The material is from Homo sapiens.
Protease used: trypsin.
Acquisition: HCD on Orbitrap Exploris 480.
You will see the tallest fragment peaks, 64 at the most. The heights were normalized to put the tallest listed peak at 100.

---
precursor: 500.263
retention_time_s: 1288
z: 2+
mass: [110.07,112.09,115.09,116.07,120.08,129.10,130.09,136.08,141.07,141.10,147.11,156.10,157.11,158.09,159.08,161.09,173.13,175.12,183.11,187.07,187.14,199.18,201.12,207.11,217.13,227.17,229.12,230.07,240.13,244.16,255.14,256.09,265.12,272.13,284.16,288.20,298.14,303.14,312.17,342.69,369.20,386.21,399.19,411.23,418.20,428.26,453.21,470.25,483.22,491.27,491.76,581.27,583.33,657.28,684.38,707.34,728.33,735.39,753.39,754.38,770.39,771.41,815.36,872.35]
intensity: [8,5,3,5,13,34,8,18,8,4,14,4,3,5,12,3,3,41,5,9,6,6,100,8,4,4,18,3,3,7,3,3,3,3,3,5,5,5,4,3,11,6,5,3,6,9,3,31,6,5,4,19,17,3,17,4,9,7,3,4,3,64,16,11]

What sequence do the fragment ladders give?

For the precursor at m/z 500.263 in charge state 2+, the neutral mass is 998.511 Da.

Reading the y ions from the C-terminus, with water plus a proton (19.018) as the start:
y1 175.12: +156.10 = R
y2 312.17: +137.05 = H
y3 369.20: +57.03 = G
y4 470.25: +101.05 = T
y5 583.33: +113.08 = L/I
y6 684.38: +101.05 = T
y7 771.41: +87.03 = S
From the final y ion to the full peptide (MH+): 228.11 = tentatively D + L/I, or E + V, or M + P, order unknown

The steps fix (228.11 Da)STLTGHR, where a mass stands for residues that they leave open. I and L are not distinguished.

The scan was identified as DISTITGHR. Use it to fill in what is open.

Gap 228.11 -> DI (228.111)
Its calculated mass is 998.515 Da, and the precursor gives 998.511.

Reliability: 99%
Peak assignments:
imm. H	110.07
imm. R-NH3	112.09
internal TG-H2O	141.07
y1-H2O	157.11
y1-NH3	158.09
internal TG	159.08
y1	175.12
a2	201.12
b2	229.12
b3-H2O	298.14
y2	312.17
y6²⁺	342.69
y3	369.20
y7²⁺	386.21
b4-H2O	399.19
y4	470.25
y5	583.33
y6	684.38
y7-NH3	754.38
y7	771.41